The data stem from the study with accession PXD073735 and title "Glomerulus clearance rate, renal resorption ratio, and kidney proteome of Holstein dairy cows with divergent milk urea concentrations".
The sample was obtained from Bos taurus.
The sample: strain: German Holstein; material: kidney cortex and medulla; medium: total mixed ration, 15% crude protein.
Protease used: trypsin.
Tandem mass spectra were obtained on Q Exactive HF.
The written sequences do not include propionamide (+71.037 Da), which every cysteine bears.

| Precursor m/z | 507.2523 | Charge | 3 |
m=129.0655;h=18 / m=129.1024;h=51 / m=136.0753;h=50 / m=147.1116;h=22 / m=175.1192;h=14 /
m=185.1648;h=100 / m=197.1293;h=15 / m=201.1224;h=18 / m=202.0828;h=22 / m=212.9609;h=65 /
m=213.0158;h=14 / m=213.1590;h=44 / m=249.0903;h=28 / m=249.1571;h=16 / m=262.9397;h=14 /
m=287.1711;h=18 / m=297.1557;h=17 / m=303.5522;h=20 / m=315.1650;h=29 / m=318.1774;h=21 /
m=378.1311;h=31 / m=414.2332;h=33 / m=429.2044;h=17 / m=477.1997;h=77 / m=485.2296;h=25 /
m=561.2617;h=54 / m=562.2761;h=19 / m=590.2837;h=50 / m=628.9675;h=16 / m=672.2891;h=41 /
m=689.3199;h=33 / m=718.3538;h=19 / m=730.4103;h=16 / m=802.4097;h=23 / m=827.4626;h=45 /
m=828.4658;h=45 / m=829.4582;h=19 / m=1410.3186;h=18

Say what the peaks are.
| m/z | ion |
|---|---|
| 147.1116 | y1+ +K |
| 318.1774 | y3+ +GN |
| 561.2617 | y5+ +DQ |
| 689.3199 | y6+ +Q |
| 802.4097 | y7+ +L |
| 249.0903 | b2+ +TM(ox) |
| 378.1311 | b3+ +E |
| 477.1997 | b4+ +V |
| 590.2837 | b5+ +L |
| 129.1024 | y1-H2O+ |
| 429.2044 | y4-NH3+ |
| 672.2891 | y6-NH3+ |

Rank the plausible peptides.
TM(ox)EVLQLQDQGNK, probability 0.99

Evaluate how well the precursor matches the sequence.
Against the calculated m/z of 507.2522, the error is +0.2 ppm.